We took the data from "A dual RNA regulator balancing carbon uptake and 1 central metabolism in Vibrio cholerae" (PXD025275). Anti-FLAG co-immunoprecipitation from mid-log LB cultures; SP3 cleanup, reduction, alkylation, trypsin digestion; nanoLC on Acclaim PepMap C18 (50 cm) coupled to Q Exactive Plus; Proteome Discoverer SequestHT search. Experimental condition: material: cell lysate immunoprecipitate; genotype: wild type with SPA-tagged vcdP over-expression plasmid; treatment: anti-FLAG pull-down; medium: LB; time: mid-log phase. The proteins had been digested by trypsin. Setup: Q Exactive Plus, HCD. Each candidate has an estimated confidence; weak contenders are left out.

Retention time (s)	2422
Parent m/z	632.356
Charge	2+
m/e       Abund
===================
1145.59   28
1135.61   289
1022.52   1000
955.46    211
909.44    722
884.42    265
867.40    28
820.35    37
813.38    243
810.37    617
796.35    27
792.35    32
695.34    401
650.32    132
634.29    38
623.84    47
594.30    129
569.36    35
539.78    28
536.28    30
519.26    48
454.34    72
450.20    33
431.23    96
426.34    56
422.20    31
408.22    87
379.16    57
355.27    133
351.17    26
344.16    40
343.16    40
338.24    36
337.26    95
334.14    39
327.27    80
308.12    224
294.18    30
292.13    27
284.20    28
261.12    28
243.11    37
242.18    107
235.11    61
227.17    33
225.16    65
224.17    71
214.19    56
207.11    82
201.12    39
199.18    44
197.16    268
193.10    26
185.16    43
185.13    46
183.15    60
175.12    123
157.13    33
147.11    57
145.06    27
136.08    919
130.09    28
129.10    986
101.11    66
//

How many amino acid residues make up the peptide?
Residue count: 12.

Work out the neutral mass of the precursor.
Evaluating 2 × (m/z − 1.00728) gives 1262.697 Da.

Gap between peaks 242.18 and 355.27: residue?
A gap of 113.09 fits leucine or isoleucine (L/I), residue mass 113.08.

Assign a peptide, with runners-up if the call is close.
KIIVDTYGGAAR (confidence 0.99)

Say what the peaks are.
1022.52 is y10; 136.08 is Imm-Y; 909.44 is y9; 810.37 is y8; 695.34 is y7; 1135.61 is y11; 355.27 is b3; 594.30 is y6; 175.12 is y1; 242.18 is b2; 431.23 is y5; 337.26 is b3-H2O; 327.27 is a3; 454.34 is b4; 224.17 is b2-H2O; 101.11 is a1; 225.16 is b2-NH3; 379.16 is internal TYGG; 214.19 is a2; 426.34 is a4; 623.84 is p-NH3(2+); 199.18 is internal II-CO; 338.24 is b3-NH3; 569.36 is b5; 227.17 is internal II

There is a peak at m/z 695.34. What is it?
The peak at m/z 695.34 belongs to y7, i.e. the last 7 residues (TYGGAAR), charge 1+.

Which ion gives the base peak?
The ion y10 accounts for m/z 1022.52: the last 10 residues (IVDTYGGAAR), charge 1+.

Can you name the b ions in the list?
b2, b3, b4 and b5.

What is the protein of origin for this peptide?
S-adenosylmethionine synthase (metK, Q9KUP3), residues 247 to 258.